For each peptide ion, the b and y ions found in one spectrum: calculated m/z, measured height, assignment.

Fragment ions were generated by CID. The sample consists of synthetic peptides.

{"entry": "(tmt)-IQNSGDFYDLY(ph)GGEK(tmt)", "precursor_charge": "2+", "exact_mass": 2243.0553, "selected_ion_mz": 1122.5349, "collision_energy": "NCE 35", "ms2": [[1090.502,100,"y7"],[844.436,36,"b6"],[975.475,34,"y6"],[1269.595,29,"b9"],[1400.634,27,"y9"],[376.276,20,"y1"],[991.505,14,"b7"],[619.361,11,"y4"],[862.391,10,"y5"],[1253.565,9,"y8"],[1382.679,8,"b10"],[951.411,7,"y14++"],[1154.568,7,"b8"],[1868.794,7,"b14"],[585.356,6,"b3"],[1572.682,6,"y11"],[505.318,5,"y2"],[672.388,5,"b4"],[729.409,5,"b5"],[1659.714,5,"y12"],[343.254,4,"b1"],[471.313,4,"b2"],[562.340,4,"y3"],[1625.709,4,"b11"],[758.334,3,"y10++"],[1515.661,3,"y10"],[1739.752,3,"b13"],[1773.757,3,"y13"],[545.755,2,"y7++"],[786.845,2,"y11++"],[830.361,2,"y12++"],[627.286,1,"y8++"],[700.820,1,"y9++"],[887.382,1,"y13++"]]}

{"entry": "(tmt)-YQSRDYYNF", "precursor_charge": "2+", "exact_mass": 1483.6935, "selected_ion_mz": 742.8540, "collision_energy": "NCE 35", "ms2": [[440.230,100,"b5++"],[521.761,31,"b6++"],[603.293,22,"b7++"],[879.452,22,"b5"],[393.234,14,"b1"],[1092.474,14,"y8"],[382.716,11,"b4++"],[964.416,11,"y7"],[1205.579,11,"b7"],[608.324,8,"b3"],[280.129,6,"y2"],[721.283,6,"y5"],[1042.516,6,"b6"],[606.256,3,"y4"],[764.425,3,"b4"],[877.384,3,"y6"]]}

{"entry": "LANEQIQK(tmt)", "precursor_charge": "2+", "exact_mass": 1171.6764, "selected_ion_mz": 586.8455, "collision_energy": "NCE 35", "ms2": [[504.334,100,"y2"],[376.276,51,"y1"],[617.418,46,"y3"],[669.357,36,"b6"],[556.273,32,"b5"],[494.785,28,"y6++"],[745.477,23,"y4"],[797.415,16,"b7"],[428.214,12,"b4"],[874.520,7,"y5"],[530.303,6,"y7++"],[299.171,5,"b3"],[373.242,3,"y4++"],[988.562,2,"y6"],[437.763,1,"y5++"]]}

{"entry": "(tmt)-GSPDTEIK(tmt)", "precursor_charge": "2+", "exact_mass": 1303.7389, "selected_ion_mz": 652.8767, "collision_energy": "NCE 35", "ms2": [[586.303,100,"b4"],[719.450,92,"y4"],[489.360,43,"y2"],[931.530,42,"y6"],[816.394,37,"b6"],[376.276,32,"y1"],[374.224,27,"b2"],[929.478,16,"b7"],[287.192,11,"b1"],[687.351,9,"b5"],[618.402,8,"y3"],[1018.562,7,"y7"],[834.477,4,"y5"],[509.785,2,"y7++"]]}

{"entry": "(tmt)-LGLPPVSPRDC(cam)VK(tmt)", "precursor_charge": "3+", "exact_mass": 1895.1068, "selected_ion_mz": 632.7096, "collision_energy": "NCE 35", "ms2": [[692.384,100,"y10++"],[513.360,83,"b3"],[777.437,73,"y12++"],[400.276,24,"b2"],[376.276,18,"y1"],[343.254,15,"b1"],[748.926,14,"y11++"],[750.402,14,"y4"],[502.281,12,"y6++"],[893.566,11,"b7"],[545.797,10,"y7++"],[595.332,9,"y8++"],[806.534,9,"b6"],[475.344,6,"y2"],[573.863,6,"b9++"],[643.858,5,"y9++"],[635.375,4,"y3"],[760.926,4,"b12++"],[711.392,3,"b11++"],[1383.762,3,"y10"],[1090.588,2,"y7"],[1286.709,2,"y9"],[375.704,1,"y4++"],[1003.556,1,"y6"]]}